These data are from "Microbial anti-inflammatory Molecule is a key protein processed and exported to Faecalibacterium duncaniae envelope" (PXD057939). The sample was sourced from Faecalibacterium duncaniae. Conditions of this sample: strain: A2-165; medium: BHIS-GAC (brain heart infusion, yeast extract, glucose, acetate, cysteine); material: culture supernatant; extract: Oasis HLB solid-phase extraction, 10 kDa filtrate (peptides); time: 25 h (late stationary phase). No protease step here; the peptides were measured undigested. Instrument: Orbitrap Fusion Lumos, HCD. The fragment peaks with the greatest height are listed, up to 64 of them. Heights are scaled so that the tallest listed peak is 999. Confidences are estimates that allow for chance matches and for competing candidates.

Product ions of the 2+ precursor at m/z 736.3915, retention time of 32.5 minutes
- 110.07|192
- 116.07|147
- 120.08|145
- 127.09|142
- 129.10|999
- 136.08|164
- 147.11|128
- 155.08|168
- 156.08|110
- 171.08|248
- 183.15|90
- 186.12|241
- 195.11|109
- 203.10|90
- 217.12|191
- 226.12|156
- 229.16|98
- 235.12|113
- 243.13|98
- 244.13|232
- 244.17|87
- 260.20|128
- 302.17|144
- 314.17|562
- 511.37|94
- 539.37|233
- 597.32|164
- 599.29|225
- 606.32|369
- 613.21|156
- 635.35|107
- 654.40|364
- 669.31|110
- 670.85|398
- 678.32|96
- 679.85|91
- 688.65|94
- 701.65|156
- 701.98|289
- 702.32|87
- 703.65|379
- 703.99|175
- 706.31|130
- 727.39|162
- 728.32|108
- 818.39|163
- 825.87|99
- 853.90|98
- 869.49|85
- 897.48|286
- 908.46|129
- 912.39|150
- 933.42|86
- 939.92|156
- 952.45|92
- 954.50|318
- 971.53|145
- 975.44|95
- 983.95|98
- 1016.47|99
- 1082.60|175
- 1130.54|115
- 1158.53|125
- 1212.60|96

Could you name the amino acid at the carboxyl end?
Residue: leucine or isoleucine (L/I).

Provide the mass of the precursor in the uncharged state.
The m/z less the proton mass (1.00728), all multiplied by 2, is 1470.768 Da.

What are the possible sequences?
RVLGIDGGEGKEEL, probability 99%

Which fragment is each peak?
y8 at 818.39, y9 at 933.42, b5 at 539.37, b6 at 654.40, b9 at 897.48, b10 at 954.50, b11 at 1082.60, b12 2+ at 606.32, b13 2+ at 670.85, y2-H2O at 243.13, b12-H2O 2+ at 597.32, a5 at 511.37, a9 at 869.49, precursor-H2O 2+ at 727.39

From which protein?
Alcohol dehydrogenase 1 (ADH1, P00330, Saccharomyces cerevisiae), residues 197 to 210.

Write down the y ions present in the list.
y8 and y9.

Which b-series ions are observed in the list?
b5, b6, b9, b10, b11, b12 and b13.

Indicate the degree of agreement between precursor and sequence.
The m/z should be 736.3912 in theory, so the error is +0.4 ppm.